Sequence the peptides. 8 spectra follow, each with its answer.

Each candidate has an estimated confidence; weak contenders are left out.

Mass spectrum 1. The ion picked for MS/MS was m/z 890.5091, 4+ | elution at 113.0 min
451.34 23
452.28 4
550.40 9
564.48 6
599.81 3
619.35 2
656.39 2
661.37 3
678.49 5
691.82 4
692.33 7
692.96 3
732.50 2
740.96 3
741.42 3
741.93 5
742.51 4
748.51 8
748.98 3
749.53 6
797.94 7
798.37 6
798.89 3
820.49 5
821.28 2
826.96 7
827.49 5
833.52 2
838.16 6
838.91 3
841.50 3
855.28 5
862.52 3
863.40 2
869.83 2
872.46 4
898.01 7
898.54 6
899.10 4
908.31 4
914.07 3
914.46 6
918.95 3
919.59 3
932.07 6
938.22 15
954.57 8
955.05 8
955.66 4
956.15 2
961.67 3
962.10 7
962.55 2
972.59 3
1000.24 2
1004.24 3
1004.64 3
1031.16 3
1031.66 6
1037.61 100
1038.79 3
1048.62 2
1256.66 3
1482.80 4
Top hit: [+304.2071]-GPGTSFEFALAIVEALNGK[+304.2071]EVAAQVK[+304.2071], fairly confident
Modified residues: a TMTpro tag on the N-terminus, a TMTpro tag on K19 and a TMTpro tag on K26 | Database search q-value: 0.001 | From protein: Parkinson disease protein 7 (PARK7, Q99497) | Organism: Homo sapiens | Precursor neutral mass: 3558.007 Da
Peak identities:
451.34 23 y1
452.28 4 y1 iso1
550.40 9 y2
564.48 6 ?
599.81 3 ?
619.35 2 ?
656.39 2 ?
661.37 3 ?
678.49 5 y3
691.82 4 ?
692.33 7 ?
692.96 3 ?
732.50 2 y4-NH3
740.96 3 ?
741.42 3 ?
741.93 5 ?
742.51 4 ?
748.51 8 ?
748.98 3 ?
749.53 6 ?
797.94 7 b13^2
798.37 6 ?
798.89 3 ?
820.49 5 y5
821.28 2 ?
826.96 7 ?
827.49 5 ?
833.52 2 ?
838.16 6 ?
838.91 3 ?
841.50 3 ?
855.28 5 ?
862.52 3 b14^2
863.40 2 ?
869.83 2 ?
872.46 4 ?
898.01 7 ?
898.54 6 ?
899.10 4 ?
908.31 4 ?
914.07 3 ?
914.46 6 ?
918.95 3 ?
919.59 3 y6
932.07 6 ?
938.22 15 ?
954.57 8 b16^2
955.05 8 ?
955.66 4 ?
956.15 2 ?
961.67 3 ?
962.10 7 ?
962.55 2 ?
972.59 3 ?
1000.24 2 ?
1004.24 3 ?
1004.64 3 ?
1031.16 3 ?
1031.66 6 ?
1037.61 100 ?
1038.79 3 ?
1048.62 2 y7
1256.66 3 ?
1482.80 4 ?

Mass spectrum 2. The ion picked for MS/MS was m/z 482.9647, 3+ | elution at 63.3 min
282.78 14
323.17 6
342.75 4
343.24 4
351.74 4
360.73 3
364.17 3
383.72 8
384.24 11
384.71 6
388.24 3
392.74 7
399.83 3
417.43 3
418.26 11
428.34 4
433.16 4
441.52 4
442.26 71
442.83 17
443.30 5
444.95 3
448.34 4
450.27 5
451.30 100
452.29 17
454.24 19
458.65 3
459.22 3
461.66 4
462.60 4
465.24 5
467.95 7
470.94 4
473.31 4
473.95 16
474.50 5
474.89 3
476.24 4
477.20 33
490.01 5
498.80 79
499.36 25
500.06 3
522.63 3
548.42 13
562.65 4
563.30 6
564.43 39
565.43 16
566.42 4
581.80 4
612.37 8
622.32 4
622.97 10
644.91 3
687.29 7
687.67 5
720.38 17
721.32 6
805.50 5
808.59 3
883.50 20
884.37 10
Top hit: [+304.2071]-SGLTGYIK[+304.2071], confident
Modified residues: a TMTpro tag on the N-terminus and a TMTpro tag on K8 | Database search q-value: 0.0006 | From protein: Signal recognition particle subunit SRP68 (SRP68, Q9UHB9) | Organism: Homo sapiens | Precursor neutral mass: 1445.872 Da
Peak identities:
282.78 14 y2^2
323.17 6 ?
342.75 4 ?
343.24 4 ?
351.74 4 ?
360.73 3 b5^2
364.17 3 ?
383.72 8 ?
384.24 11 ?
384.71 6 ?
388.24 3 ?
392.74 7 y4^2
399.83 3 ?
417.43 3 ?
418.26 11 ?
428.34 4 ?
433.16 4 ?
441.52 4 ?
442.26 71 b6^2
442.83 17 ?
443.30 5 ?
444.95 3 ?
448.34 4 ?
450.27 5 ?
451.30 100 y1
452.29 17 y1 iso1
454.24 19 ?
458.65 3 ?
459.22 3 ?
461.66 4 ?
462.60 4 ?
465.24 5 ?
467.95 7 ?
470.94 4 ?
473.31 4 ?
473.95 16 ?
474.50 5 ?
474.89 3 ?
476.24 4 ?
477.20 33 prec-H2O^3
490.01 5 ?
498.80 79 b7^2
499.36 25 ?
500.06 3 ?
522.63 3 ?
548.42 13 ?
562.65 4 ?
563.30 6 ?
564.43 39 y2
565.43 16 y2 iso1
566.42 4 ?
581.80 4 ?
612.37 8 ?
622.32 4 ?
622.97 10 ?
644.91 3 ?
687.29 7 ?
687.67 5 ?
720.38 17 b5
721.32 6 b5 iso1
805.50 5 ?
808.59 3 ?
883.50 20 b6
884.37 10 b6 iso1

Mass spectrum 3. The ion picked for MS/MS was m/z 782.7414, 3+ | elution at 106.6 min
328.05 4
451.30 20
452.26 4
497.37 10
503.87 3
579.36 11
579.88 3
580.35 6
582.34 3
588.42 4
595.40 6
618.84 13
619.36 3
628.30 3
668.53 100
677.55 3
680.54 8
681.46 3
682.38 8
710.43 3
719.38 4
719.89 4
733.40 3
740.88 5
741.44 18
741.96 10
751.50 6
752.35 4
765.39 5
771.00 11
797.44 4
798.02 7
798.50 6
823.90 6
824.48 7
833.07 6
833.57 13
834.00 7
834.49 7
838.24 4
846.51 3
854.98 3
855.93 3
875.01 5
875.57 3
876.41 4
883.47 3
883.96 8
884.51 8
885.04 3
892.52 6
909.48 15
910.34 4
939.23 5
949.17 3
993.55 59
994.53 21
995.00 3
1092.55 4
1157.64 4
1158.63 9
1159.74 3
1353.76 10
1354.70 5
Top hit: [+304.2071]-VDQFDPFTVPTISFIC[+57.0215]R, fairly confident
Modified residues: a TMTpro tag on the N-terminus and carbamidomethylation on C16 | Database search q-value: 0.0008 | From protein: DNA primase small subunit (PRIM1, P49642) | Organism: Homo sapiens | Precursor neutral mass: 2345.202 Da
Peak identities:
328.05 4 ?
451.30 20 ?
452.26 4 ?
497.37 10 y8^2
503.87 3 ?
579.36 11 ?
579.88 3 ?
580.35 6 ?
582.34 3 ?
588.42 4 ?
595.40 6 y4
618.84 13 b8-H2O^2
619.36 3 ?
628.30 3 ?
668.53 100 b9-H2O^2
677.55 3 b9^2
680.54 8 ?
681.46 3 ?
682.38 8 y5
710.43 3 ?
719.38 4 y12^2
719.89 4 ?
733.40 3 ?
740.88 5 ?
741.44 18 ?
741.96 10 ?
751.50 6 ?
752.35 4 ?
765.39 5 ?
771.00 11 ?
797.44 4 ?
798.02 7 ?
798.50 6 ?
823.90 6 ?
824.48 7 ?
833.07 6 b12^2
833.57 13 ?
834.00 7 ?
834.49 7 ?
838.24 4 ?
846.51 3 ?
854.98 3 ?
855.93 3 ?
875.01 5 ?
875.57 3 ?
876.41 4 ?
883.47 3 ?
883.96 8 ?
884.51 8 ?
885.04 3 ?
892.52 6 b5-NH3
909.48 15 b5
910.34 4 b5 iso1
939.23 5 ?
949.17 3 ?
993.55 59 y8
994.53 21 y8 iso1
995.00 3 ?
1092.55 4 y9
1157.64 4 ?
1158.63 9 ?
1159.74 3 ?
1353.76 10 b9
1354.70 5 b9 iso1

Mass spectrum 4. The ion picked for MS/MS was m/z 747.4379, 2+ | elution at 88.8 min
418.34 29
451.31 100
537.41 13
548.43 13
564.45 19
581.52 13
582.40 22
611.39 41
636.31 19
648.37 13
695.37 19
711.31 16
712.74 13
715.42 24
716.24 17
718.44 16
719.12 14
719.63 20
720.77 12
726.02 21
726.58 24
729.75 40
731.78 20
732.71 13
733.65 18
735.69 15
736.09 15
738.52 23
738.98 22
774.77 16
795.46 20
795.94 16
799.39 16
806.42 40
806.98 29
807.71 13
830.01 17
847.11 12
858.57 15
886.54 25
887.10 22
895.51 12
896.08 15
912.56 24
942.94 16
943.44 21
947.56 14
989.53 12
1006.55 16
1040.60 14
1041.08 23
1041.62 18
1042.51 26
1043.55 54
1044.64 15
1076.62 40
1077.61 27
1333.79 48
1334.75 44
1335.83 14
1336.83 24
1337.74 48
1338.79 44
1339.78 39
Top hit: [+304.2071]-LSMYLMK[+304.2071], confident
Modified residues: a TMTpro tag on the N-terminus and a TMTpro tag on K7 | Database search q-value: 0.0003 | From protein: Sulfide:quinone oxidoreductase, mitochondrial (SQOR, Q9Y6N5) | Organism: Homo sapiens | Precursor neutral mass: 1492.861 Da
Peak identities:
418.34 29 b1
451.31 100 y1
537.41 13 ?
548.43 13 ?
564.45 19 y2-H2O
581.52 13 ?
582.40 22 y2
611.39 41 ?
636.31 19 b3
648.37 13 ?
695.37 19 y3
711.31 16 ?
712.74 13 ?
715.42 24 ?
716.24 17 ?
718.44 16 ?
719.12 14 ?
719.63 20 ?
720.77 12 ?
726.02 21 ?
726.58 24 ?
729.75 40 ?
731.78 20 ?
732.71 13 ?
733.65 18 ?
735.69 15 ?
736.09 15 ?
738.52 23 prec-H2O^2
738.98 22 ?
774.77 16 ?
795.46 20 ?
795.94 16 ?
799.39 16 b4
806.42 40 ?
806.98 29 ?
807.71 13 ?
830.01 17 ?
847.11 12 ?
858.57 15 y4
886.54 25 ?
887.10 22 ?
895.51 12 ?
896.08 15 ?
912.56 24 b5
942.94 16 ?
943.44 21 ?
947.56 14 ?
989.53 12 y5
1006.55 16 ?
1040.60 14 ?
1041.08 23 ?
1041.62 18 ?
1042.51 26 ?
1043.55 54 b6
1044.64 15 b6 iso1
1076.62 40 y6
1077.61 27 y6 iso1
1333.79 48 ?
1334.75 44 ?
1335.83 14 ?
1336.83 24 ?
1337.74 48 ?
1338.79 44 ?
1339.78 39 ?

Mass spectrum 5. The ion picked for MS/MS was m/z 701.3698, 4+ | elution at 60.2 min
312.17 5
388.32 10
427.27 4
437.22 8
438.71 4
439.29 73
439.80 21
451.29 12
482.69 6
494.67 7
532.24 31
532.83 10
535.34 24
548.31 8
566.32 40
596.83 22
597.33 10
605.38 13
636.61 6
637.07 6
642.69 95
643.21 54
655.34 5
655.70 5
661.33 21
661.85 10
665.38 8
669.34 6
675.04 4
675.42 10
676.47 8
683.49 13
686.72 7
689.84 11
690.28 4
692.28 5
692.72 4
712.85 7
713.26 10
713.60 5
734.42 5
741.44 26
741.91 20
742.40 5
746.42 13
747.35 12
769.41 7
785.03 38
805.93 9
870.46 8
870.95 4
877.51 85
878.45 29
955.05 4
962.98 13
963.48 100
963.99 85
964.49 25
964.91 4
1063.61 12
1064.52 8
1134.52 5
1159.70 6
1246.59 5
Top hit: [+304.2071]-EQIC[+57.0215]EVEEGDK[+304.2071]PDVDK[+304.2071], confident
Modified residues: a TMTpro tag on the N-terminus, carbamidomethylation on C4, a TMTpro tag on K11 and a TMTpro tag on K16 | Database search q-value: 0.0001 | From protein: Retinaldehyde dehydrogenase 3 (ALDH1A3, P47895) | Organism: Homo sapiens | Precursor neutral mass: 2801.450 Da
Peak identities:
312.17 5 ?
388.32 10 ?
427.27 4 ?
437.22 8 ?
438.71 4 ?
439.29 73 y5^2
439.80 21 ?
451.29 12 y1
482.69 6 ?
494.67 7 ?
532.24 31 ?
532.83 10 ?
535.34 24 ?
548.31 8 y2-H2O
566.32 40 y2
596.83 22 b7^2
597.33 10 ?
605.38 13 ?
636.61 6 ?
637.07 6 ?
642.69 95 ?
643.21 54 ?
655.34 5 ?
655.70 5 ?
661.33 21 b8^2
661.85 10 ?
665.38 8 y3
669.34 6 ?
675.04 4 ?
675.42 10 b3
676.47 8 ?
683.49 13 ?
686.72 7 ?
689.84 11 b9^2
690.28 4 ?
692.28 5 ?
692.72 4 ?
712.85 7 ?
713.26 10 ?
713.60 5 ?
734.42 5 ?
741.44 26 y8^2
741.91 20 ?
742.40 5 ?
746.42 13 ?
747.35 12 ?
769.41 7 ?
785.03 38 ?
805.93 9 y9^2
870.46 8 y10^2
870.95 4 ?
877.51 85 y5
878.45 29 y5 iso1
955.05 4 ?
962.98 13 ?
963.48 100 b11^2
963.99 85 ?
964.49 25 ?
964.91 4 ?
1063.61 12 b6
1064.52 8 ?
1134.52 5 ?
1159.70 6 ?
1246.59 5 ?

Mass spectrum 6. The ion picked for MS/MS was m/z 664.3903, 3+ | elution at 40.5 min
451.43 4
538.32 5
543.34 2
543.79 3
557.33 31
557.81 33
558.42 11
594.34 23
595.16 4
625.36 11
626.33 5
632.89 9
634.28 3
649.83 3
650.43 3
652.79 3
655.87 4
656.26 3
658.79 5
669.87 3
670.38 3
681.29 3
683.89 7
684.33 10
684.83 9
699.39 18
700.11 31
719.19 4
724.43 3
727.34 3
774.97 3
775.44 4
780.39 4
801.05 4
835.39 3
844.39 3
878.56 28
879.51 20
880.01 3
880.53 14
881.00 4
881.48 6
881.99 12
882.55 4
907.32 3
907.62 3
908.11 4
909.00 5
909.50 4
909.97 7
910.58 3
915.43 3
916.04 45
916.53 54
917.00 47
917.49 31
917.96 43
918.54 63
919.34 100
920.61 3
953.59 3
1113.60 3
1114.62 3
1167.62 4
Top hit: [+304.2071]-SSDSK[+304.2071]PGVSSK[+304.2071], confident
Modified residues: a TMTpro tag on the N-terminus, a TMTpro tag on K5 and a TMTpro tag on K11 | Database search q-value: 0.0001 | From protein: FMR1-interacting protein NUFIP2 (NUFIP2, Q7Z417) | Organism: Homo sapiens | Precursor neutral mass: 1990.149 Da
Peak identities:
451.43 4 ?
538.32 5 y2
543.34 2 ?
543.79 3 ?
557.33 31 ?
557.81 33 b5^2
558.42 11 ?
594.34 23 b3
595.16 4 b3 iso1
625.36 11 y3
626.33 5 y3 iso1
632.89 9 ?
634.28 3 ?
649.83 3 ?
650.43 3 ?
652.79 3 ?
655.87 4 ?
656.26 3 ?
658.79 5 ?
669.87 3 ?
670.38 3 ?
681.29 3 b4
683.89 7 ?
684.33 10 b8^2
684.83 9 ?
699.39 18 y8^2
700.11 31 ?
719.19 4 ?
724.43 3 y4
727.34 3 ?
774.97 3 ?
775.44 4 ?
780.39 4 ?
801.05 4 ?
835.39 3 ?
844.39 3 ?
878.56 28 y6
879.51 20 y6 iso1
880.01 3 ?
880.53 14 ?
881.00 4 ?
881.48 6 ?
881.99 12 ?
882.55 4 ?
907.32 3 ?
907.62 3 ?
908.11 4 ?
909.00 5 ?
909.50 4 ?
909.97 7 ?
910.58 3 ?
915.43 3 ?
916.04 45 ?
916.53 54 ?
917.00 47 ?
917.49 31 ?
917.96 43 ?
918.54 63 ?
919.34 100 ?
920.61 3 ?
953.59 3 ?
1113.60 3 b5
1114.62 3 b5 iso1
1167.62 4 ?

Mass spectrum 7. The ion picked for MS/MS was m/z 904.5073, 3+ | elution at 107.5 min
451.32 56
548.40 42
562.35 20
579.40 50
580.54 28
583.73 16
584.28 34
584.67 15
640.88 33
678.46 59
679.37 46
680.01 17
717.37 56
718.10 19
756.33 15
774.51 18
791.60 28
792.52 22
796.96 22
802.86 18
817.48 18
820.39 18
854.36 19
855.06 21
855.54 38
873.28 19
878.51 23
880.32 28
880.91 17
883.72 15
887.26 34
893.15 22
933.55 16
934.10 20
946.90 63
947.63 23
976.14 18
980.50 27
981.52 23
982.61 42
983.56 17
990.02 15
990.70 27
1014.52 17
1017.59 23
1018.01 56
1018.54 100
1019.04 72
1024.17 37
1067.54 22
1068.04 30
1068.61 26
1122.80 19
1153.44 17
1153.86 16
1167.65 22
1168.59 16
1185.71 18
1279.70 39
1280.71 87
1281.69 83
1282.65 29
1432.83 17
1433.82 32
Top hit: [+304.2071]-AAPC[+57.0215]IYWLPLTDSQIVQK[+304.2071], fairly confident
Modified residues: a TMTpro tag on the N-terminus, carbamidomethylation on C4 and a TMTpro tag on K18 | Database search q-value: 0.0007 | From protein: Apoptotic chromatin condensation inducer in the nucleus (ACIN1, Q9UKV3) | Organism: Homo sapiens | Precursor neutral mass: 2710.500 Da
Peak identities:
451.32 56 y1
548.40 42 ?
562.35 20 y2-NH3
579.40 50 y2
580.54 28 ?
583.73 16 ?
584.28 34 ?
584.67 15 ?
640.88 33 ?
678.46 59 y3
679.37 46 ?
680.01 17 b9-H2O^2
717.37 56 y10^2
718.10 19 ?
756.33 15 ?
774.51 18 y4-NH3
791.60 28 y4
792.52 22 ?
796.96 22 ?
802.86 18 ?
817.48 18 b5
820.39 18 ?
854.36 19 ?
855.06 21 ?
855.54 38 ?
873.28 19 ?
878.51 23 ?
880.32 28 ?
880.91 17 ?
883.72 15 ?
887.26 34 ?
893.15 22 ?
933.55 16 ?
934.10 20 ?
946.90 63 ?
947.63 23 ?
976.14 18 ?
980.50 27 b6
981.52 23 ?
982.61 42 ?
983.56 17 ?
990.02 15 ?
990.70 27 ?
1014.52 17 ?
1017.59 23 ?
1018.01 56 b15^2
1018.54 100 ?
1019.04 72 ?
1024.17 37 ?
1067.54 22 b16^2
1068.04 30 ?
1068.61 26 ?
1122.80 19 ?
1153.44 17 ?
1153.86 16 ?
1167.65 22 ?
1168.59 16 ?
1185.71 18 ?
1279.70 39 b8
1280.71 87 ?
1281.69 83 ?
1282.65 29 ?
1432.83 17 y10
1433.82 32 ?

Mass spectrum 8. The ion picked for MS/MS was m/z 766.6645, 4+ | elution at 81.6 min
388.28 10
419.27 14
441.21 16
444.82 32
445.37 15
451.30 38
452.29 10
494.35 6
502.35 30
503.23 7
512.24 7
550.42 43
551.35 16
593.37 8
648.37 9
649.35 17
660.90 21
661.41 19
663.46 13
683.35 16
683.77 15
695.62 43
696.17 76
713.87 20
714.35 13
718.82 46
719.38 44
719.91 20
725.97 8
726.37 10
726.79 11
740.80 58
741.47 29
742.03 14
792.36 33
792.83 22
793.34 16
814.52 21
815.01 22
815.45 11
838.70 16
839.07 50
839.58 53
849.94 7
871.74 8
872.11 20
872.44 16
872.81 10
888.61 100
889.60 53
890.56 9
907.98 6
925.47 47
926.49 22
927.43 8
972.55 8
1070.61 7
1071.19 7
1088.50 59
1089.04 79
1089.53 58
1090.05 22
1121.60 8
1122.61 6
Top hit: [+304.2071]-NPMDYPVEDAFC[+57.0215]K[+304.2071]PQLVK[+304.2071], confident
Modified residues: a TMTpro tag on the N-terminus, carbamidomethylation on C12, a TMTpro tag on K13 and a TMTpro tag on K18 | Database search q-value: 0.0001 | From protein: Retinoic acid-induced protein 3 (GPRC5A, Q8NFJ5) | Organism: Homo sapiens | Precursor neutral mass: 3062.629 Da
Peak identities:
388.28 10 ?
419.27 14 b1
441.21 16 ?
444.82 32 y5^2
445.37 15 ?
451.30 38 y1
452.29 10 y1 iso1
494.35 6 ?
502.35 30 ?
503.23 7 ?
512.24 7 ?
550.42 43 y2
551.35 16 y2 iso1
593.37 8 ?
648.37 9 ?
649.35 17 ?
660.90 21 ?
661.41 19 ?
663.46 13 y3
683.35 16 b9^2
683.77 15 ?
695.62 43 ?
696.17 76 ?
713.87 20 y13^3
714.35 13 ?
718.82 46 b10^2
719.38 44 ?
719.91 20 ?
725.97 8 ?
726.37 10 ?
726.79 11 ?
740.80 58 ?
741.47 29 ?
742.03 14 ?
792.36 33 b11^2
792.83 22 ?
793.34 16 ?
814.52 21 y8^2
815.01 22 ?
815.45 11 ?
838.70 16 ?
839.07 50 ?
839.58 53 ?
849.94 7 y9^2
871.74 8 ?
872.11 20 ?
872.44 16 b12^2
872.81 10 ?
888.61 100 y5
889.60 53 y5 iso1
890.56 9 ?
907.98 6 y10^2
925.47 47 b5
926.49 22 b5 iso1
927.43 8 ?
972.55 8 y11^2
1070.61 7 ?
1071.19 7 ?
1088.50 59 ?
1089.04 79 b13^2
1089.53 58 ?
1090.05 22 ?
1121.60 8 b7
1122.61 6 b7 iso1

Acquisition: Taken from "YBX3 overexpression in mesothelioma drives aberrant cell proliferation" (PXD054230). The sample analysed here came from Homo sapiens. The study examines changes in RNA-binding proteins in malignant pleural mesothelioma using orthogonal organic phase separation (OOPS). Interfaces (RNA-bound proteins) and inputs (total proteome) of three patient-derived mesothelioma cell lines and healthy primary control cells grown under standard conditions were TMT-multiplexed and analysed, with each deposited result covering all cell lines. OOPS (AGPC phase partition) interfaces and inputs solubilised in RapiGest, reduced, alkylated, trypsin digested, TMTpro labelled, high-pH reverse-phase fractionated; nano-LC C18 on Orbitrap Eclipse, DDA with TMT MS2/MS3. Sample conditions: material: cultured cells; mixed conditions: mesothelioma patient-derived cell lines 7T, 8T, 13T and healthy primary control cells. Digestion: trypsin. Fragmentation technique: CID. Low-resolution MS/MS; allow 0.5 m/z on fragment masses.